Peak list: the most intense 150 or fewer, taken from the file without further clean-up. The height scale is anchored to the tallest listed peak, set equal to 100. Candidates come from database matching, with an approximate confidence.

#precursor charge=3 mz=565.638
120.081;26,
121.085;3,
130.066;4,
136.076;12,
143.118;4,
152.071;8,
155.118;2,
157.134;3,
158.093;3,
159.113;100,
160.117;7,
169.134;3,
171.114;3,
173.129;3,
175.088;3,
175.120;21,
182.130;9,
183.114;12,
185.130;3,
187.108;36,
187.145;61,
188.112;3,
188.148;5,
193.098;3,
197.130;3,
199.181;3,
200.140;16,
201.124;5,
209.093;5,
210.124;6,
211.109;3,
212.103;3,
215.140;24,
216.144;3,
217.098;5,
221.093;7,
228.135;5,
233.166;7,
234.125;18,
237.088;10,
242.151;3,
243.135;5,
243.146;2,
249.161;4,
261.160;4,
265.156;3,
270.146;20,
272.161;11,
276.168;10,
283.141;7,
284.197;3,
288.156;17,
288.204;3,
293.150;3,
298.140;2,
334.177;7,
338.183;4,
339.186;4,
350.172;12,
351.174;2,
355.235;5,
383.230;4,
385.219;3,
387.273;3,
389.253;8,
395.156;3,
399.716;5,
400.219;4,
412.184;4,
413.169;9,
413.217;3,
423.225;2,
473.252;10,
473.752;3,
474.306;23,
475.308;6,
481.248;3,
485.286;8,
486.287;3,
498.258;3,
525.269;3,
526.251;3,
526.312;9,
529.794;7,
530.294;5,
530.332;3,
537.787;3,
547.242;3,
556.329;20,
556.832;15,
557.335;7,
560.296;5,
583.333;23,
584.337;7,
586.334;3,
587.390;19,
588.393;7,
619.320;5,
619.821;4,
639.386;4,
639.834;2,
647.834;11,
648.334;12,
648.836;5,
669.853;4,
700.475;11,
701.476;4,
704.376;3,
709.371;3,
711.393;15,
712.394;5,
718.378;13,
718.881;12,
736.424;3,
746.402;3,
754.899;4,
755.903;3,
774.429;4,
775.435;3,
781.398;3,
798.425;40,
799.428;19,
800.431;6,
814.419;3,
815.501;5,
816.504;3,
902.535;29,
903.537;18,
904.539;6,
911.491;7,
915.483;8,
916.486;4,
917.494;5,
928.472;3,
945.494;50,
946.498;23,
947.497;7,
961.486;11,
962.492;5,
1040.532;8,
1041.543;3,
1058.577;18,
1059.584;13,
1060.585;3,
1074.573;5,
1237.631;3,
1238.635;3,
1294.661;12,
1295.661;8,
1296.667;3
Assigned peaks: no ion series assigned
Leading candidate: not identified
Precursor neutral mass: 1693.892 Da

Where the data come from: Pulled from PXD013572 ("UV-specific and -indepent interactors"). The sample under study is from Homo sapiens. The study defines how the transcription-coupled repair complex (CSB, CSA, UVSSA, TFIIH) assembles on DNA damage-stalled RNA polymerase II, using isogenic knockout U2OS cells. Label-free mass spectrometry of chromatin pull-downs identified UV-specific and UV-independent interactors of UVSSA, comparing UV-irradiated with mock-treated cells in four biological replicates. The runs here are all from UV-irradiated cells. Experimental condition: strain: U2OS Flp-In/T-REx; material: cells, chromatin-enriched fraction; treatment: UV-C irradiation; dose: 20 J/m2; time: 1 h after UV; medium: DMEM with 10% fetal bovine serum. Protease for the digest: trypsin. Fragmentation: HCD; instrument: Q Exactive.